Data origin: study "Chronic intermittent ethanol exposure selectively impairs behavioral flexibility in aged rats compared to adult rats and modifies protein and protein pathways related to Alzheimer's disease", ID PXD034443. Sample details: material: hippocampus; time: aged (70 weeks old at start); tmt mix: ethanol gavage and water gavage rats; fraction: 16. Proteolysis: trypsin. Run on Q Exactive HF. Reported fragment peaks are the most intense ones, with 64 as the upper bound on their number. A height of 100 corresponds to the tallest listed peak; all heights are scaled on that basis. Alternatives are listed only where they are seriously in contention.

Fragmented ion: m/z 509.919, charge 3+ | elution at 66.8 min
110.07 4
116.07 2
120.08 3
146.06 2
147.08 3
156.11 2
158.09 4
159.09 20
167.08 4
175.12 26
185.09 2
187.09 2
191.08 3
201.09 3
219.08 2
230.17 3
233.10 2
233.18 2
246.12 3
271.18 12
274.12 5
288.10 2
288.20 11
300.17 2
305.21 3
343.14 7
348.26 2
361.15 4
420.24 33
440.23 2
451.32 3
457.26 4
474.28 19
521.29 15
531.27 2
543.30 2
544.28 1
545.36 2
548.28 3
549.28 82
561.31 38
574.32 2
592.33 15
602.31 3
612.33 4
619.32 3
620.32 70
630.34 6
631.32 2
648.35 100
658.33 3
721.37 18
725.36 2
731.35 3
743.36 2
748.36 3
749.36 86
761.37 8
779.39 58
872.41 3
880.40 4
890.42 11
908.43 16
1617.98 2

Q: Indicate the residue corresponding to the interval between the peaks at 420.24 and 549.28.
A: The gap amounts to 129.04; the matching residue is glutamate (E) at residue mass 129.04.

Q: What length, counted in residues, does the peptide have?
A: Peptide length = 10 residues.

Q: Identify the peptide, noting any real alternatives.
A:
- (+304.21)-DEAEMSSWLR (99%)

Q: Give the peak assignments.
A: 158.09 = y1-NH3+, 159.09 = imm W, 175.12 = y1+, 191.08 = internal-MS-CO, 201.09 = internal-EA, 219.08 = internal-MS, 246.12 = internal-SW-CO, 271.18 = y2-NH3+, 274.12 = internal-SW, 288.20 = y2+, 300.17 = internal-WL, 305.21 = whole tag, 343.14 = internal-SSW-H2O, 361.15 = internal-SSW, 420.24 = b1+, 457.26 = y3-NH3+, 474.28 = y3+, 521.29 = a2+, 531.27 = b2-H2O+, 543.30 = y4-H2O+, 544.28 = y4-NH3+, 549.28 = b2+, 561.31 = y4+, 592.33 = a3+, 602.31 = b3-H2O+, 620.32 = b3+, 630.34 = y5-H2O+, 631.32 = y5-NH3+, 648.35 = y5+, 721.37 = a4+, 731.35 = b4-H2O+, 749.36 = b4+, 761.37 = y6-H2O+, 779.39 = y6+, 880.40 = b5+, 890.42 = y7-H2O+, 908.43 = y7+

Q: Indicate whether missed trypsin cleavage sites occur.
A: No, none.

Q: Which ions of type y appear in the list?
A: y1, y2, y3, y4, y5, y6 and y7.

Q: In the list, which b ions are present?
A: b1, b2, b3, b4 and b5.